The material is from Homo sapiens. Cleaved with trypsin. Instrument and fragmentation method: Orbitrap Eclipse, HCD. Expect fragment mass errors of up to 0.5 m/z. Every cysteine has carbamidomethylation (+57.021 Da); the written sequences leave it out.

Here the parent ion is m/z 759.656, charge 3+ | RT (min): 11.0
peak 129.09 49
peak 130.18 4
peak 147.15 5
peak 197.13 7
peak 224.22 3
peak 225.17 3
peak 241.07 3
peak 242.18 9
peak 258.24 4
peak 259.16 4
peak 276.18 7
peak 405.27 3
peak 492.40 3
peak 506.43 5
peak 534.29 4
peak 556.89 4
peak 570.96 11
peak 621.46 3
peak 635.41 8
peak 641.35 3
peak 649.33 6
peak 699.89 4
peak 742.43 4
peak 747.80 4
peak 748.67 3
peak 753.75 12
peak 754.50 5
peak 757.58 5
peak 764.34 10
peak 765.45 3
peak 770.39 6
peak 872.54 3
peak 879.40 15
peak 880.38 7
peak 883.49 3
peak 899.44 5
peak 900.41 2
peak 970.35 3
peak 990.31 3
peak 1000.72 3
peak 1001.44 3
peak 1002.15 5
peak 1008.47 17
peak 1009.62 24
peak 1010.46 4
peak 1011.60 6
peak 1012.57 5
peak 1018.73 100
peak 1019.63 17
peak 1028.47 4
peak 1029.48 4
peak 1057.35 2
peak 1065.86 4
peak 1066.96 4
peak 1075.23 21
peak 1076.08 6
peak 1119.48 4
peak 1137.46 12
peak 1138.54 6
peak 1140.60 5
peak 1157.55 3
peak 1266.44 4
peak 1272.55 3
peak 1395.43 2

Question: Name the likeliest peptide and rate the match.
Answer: KLPREEEEEEEDDDEEEK - confident, 99%

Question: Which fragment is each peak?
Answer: 147.15 is y1; 276.18 is y2; 405.27 is y3; 534.29 is y4; 649.33 is y5; 764.34 is y6; 879.40 is y7; 1008.47 is y8; 1137.46 is y9; 1266.44 is y10; 1018.73 is y16^2+; 1075.23 is y17^2+; 242.18 is b2; 1011.60 is b8; 506.43 is b8^2+; 1140.60 is b9; 570.96 is b9^2+; 635.41 is b10^2+; 699.89 is b11^2+; 757.58 is b12^2+; 872.54 is b14^2+; 1001.44 is b16^2+; 129.09 is y1-18; 258.24 is y2-18; 990.31 is y8-18; 1119.48 is y9-18; 1009.62 is y16-18^2+; 224.22 is b2-18; 225.17 is b2-17; 765.45 is y6 iso1; 880.38 is y7 iso1; 1138.54 is y9 iso1

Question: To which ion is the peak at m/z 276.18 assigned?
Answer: The signal at m/z 276.18 corresponds to y2, namely the last 2 residues (EK), charge 1+.